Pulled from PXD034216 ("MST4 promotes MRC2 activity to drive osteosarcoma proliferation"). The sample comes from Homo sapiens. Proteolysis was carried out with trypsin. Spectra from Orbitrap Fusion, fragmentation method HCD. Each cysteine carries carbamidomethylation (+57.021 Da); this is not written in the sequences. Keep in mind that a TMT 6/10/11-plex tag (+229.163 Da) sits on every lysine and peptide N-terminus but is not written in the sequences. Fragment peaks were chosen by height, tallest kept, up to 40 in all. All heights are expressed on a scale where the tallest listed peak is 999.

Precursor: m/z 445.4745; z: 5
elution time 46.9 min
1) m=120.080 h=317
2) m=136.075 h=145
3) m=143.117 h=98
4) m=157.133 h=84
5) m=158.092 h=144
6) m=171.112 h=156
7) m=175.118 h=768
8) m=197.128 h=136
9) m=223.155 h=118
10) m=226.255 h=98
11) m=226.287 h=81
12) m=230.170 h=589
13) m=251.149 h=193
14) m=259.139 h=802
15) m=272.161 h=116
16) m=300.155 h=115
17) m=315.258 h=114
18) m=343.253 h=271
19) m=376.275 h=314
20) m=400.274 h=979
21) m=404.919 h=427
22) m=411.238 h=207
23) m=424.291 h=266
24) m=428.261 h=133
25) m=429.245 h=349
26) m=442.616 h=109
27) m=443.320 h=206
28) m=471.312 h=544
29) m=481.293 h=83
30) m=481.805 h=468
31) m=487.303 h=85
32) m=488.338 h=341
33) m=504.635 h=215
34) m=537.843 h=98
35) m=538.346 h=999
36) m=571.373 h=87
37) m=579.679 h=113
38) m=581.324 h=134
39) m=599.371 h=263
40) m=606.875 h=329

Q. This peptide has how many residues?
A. 14 amino acid residues.

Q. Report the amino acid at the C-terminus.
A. Lysine (K)

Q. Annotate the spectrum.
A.
376.275 → y1 +K
424.291 → y3 2+ +NK
481.805 → y4 2+ +D
538.346 → y5 2+ +L
606.875 → y6 2+ +H
404.919 → y6 3+
442.616 → y7 3+ +L
504.635 → y9 3+ +AD
343.253 → b1 +L
400.274 → b2 +G
471.312 → b3 +A
599.371 → b4 +Q
315.258 → a1
443.320 → a3
571.373 → a4
223.155 → internal-LH-CO
251.149 → internal-LH
300.155 → internal-LAD
230.170 → whole tag

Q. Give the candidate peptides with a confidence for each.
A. LGAQLADLHLDNKK
Posterior probability: 99%